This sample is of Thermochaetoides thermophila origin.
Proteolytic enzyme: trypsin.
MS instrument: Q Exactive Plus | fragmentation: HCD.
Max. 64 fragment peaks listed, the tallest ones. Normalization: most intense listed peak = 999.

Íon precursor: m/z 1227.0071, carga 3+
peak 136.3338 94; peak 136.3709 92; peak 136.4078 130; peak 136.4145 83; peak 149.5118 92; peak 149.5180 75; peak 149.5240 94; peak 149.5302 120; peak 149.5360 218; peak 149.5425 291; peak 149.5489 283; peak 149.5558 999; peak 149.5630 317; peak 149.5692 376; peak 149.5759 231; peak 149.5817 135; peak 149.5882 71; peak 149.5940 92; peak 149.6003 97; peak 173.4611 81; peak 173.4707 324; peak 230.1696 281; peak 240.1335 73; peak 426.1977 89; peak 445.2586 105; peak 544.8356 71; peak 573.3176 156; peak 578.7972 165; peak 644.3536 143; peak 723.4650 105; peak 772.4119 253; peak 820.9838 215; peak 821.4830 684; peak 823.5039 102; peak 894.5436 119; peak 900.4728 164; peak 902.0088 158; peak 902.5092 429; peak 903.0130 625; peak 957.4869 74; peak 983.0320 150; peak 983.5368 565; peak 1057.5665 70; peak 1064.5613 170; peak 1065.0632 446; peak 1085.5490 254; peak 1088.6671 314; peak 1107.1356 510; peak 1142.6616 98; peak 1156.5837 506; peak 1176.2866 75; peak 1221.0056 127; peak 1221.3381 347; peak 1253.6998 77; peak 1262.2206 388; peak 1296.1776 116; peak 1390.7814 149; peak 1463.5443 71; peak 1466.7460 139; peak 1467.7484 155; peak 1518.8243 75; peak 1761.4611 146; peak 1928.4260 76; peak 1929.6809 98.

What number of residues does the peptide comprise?
27 residues.

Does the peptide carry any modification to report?
Yes, the peptide is modified: a TMT 6/10/11-plex tag on the N-terminus, a TMT 6/10/11-plex tag on K22, a TMT 6/10/11-plex tag on K24 and a TMT 6/10/11-plex tag on K27.

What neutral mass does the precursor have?
The value is 3677.999 Da, the product of (m/z − 1.00728) and 3.

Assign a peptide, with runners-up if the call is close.
* (tmt)-SQQAQQGQAPAAAPQAEAAAEK(tmt)PK(tmt)EEK(tmt) (confident)

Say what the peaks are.
whole tag at 230.1696; int(APA) at 240.1335; int(PQAE) at 426.1977; b2+ at 445.2586; y5++ at 544.8356; b3+ at 573.3176; b4+ at 644.3536; y6++ at 723.4650; b5+ at 772.4119; y8++ at 823.5039; y10++ at 894.5436; b6+ at 900.4728; b7+ at 957.4869; b8+ at 1085.5490; y5+ at 1088.6671; y14++ at 1107.1356; y15++ at 1142.6616; b9+ at 1156.5837; parent-H2O+++ at 1221.0056; parent-NH3+++ at 1221.3381; y18-NH3++ at 1253.6998; y18++ at 1262.2206; b22++ at 1296.1776; b13+ at 1466.7460; b13+ 13C at 1467.7484

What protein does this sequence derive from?
Polyadenylate-binding protein (CTHT_0042990, G0SAP2, Chaetomium thermophilum), residues 745 to 771.

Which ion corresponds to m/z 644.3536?
You are looking at b4+ at m/z 644.3536, which corresponds to the first 4 residues (SQQA), charge 1+.

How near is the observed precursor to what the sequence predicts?
That is an error of -4.2 ppm, since the calculated m/z is 1227.0122.